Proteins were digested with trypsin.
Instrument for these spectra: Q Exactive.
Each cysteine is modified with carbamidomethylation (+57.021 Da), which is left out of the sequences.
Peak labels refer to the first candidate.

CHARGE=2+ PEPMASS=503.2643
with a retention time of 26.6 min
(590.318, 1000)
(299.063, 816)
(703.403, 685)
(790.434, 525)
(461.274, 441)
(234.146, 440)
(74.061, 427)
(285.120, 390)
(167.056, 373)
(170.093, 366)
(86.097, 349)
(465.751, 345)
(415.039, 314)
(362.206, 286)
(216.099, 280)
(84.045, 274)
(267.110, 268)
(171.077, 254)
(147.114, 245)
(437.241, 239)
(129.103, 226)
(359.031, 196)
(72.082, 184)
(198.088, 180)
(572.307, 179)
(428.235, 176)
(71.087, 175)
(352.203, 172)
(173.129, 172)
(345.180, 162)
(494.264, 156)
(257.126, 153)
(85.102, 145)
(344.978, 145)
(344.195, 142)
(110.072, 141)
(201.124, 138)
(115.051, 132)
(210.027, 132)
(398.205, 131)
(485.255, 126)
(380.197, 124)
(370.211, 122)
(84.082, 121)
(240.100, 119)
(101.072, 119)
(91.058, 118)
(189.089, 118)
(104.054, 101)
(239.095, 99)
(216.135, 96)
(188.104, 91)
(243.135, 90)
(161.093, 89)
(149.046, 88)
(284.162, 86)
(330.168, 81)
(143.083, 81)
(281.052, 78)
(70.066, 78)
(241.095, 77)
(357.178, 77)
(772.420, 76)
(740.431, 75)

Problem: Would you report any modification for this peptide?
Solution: No.

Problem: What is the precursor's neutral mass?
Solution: 1004.514 Da, where the mass equals 2 times (m/z − 1.00728).

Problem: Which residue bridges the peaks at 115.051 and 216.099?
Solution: Spacing 101.048 -> threonine (T), residue mass 101.048.

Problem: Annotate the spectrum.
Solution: y1 +K at 147.114, y2 +S at 234.146, y3 +Q at 362.206, y4 +V at 461.274, y5 +E at 590.318, y6 +I at 703.403, y6++ at 352.203, y7 +S at 790.434, b2 +GG at 115.051, b3 +T at 216.099, y1-H2O at 129.103, y2-H2O at 216.135, y3-H2O at 344.195, y3-NH3 at 345.180, y5-H2O at 572.307, y7-H2O at 772.420, y8-H2O++ at 437.241, y9-H2O++ at 465.751, b3-H2O at 198.088, b4-H2O at 285.120, b5-H2O at 398.205, a3 at 188.104, precursor-H2O++ at 494.264, int(TS-CO) at 161.093, int(TS-H2O) at 171.077, int(SI-CO) at 173.129, int(TS) at 189.089, int(SI) at 201.124, int(IE) at 243.135, int(SIE) at 330.168, int(EVQ) at 357.178, immonium V at 72.082, immonium T at 74.061, immonium E-H2O at 84.045, immonium K-NH3 at 84.082, immonium L/I at 86.097, immonium Q at 101.072

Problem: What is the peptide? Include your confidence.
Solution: GGTSIEVQSK, 99%

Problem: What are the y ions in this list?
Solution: y1, y2, y3, y4, y5, y6 and y7.

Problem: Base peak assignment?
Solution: The peak at m/z 590.318 is the ion y5, which here means the last 5 residues (EVQSK), charge 1+.

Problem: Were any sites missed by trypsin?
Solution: Zero.

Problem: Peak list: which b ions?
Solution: b2 and b3.